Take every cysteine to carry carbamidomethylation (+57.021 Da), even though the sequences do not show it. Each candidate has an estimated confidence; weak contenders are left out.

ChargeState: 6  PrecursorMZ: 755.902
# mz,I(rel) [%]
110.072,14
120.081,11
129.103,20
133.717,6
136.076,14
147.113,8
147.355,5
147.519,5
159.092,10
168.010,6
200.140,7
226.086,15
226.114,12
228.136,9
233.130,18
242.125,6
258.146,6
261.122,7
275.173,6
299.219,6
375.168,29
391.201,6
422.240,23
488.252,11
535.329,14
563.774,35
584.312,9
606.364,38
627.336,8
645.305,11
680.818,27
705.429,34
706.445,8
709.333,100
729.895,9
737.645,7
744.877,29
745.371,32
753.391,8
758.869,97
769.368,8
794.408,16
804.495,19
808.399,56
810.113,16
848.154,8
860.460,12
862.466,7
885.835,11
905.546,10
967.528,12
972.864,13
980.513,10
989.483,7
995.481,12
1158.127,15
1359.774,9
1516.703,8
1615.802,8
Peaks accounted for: 147.113 y1 +K, 275.173 y2 +Q, 422.240 y3 +F, 535.329 y4 +I, 606.364 y5 +A, 705.429 y6 +V, 804.495 y7 +V, 905.546 y8 +T, 1158.127 y20++, 810.113 y21+++ +I, 885.835 y23+++ +NI, 989.483 b8, 563.774 b9++ +H, 645.305 b10++ +Y, 680.818 b11++ +A, 709.333 b12++ +G, 1516.703 b13 +V, 758.869 b13++, 1615.802 b14 +V, 808.399 b14++, 995.481 b17++ +PYN, 129.103 y1-H2O, 258.146 y2-NH3, 200.140 int NI-CO, 228.136 int NI, 233.130 int PY-CO, 261.122 int PY, 375.168 int PYN, 391.201 int YNI, 488.252 int PYNI, 110.072 imm(H), 120.081 imm(F), 136.076 imm(Y), 159.092 imm(W)
Ranking:
  YEAHFELVHYAGVVPYNIIGWLDKNKDPLNETVVAIFQK	99%
Chemical formula: C214H317N51O58
Monoisotopic mass: 4529.3424 Da
Backbone bonds with an ion: 19 of 38
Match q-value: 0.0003
Neutral mass: 4529.368 Da

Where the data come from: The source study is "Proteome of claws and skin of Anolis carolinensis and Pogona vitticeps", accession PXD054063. Species listed for the study: Anolis carolinensis and Pogona vitticeps. Experimental condition: material: back skin. The digesting enzyme was trypsin. Spectra were acquired by HCD fragmentation; the instrument was Orbitrap Exploris 480.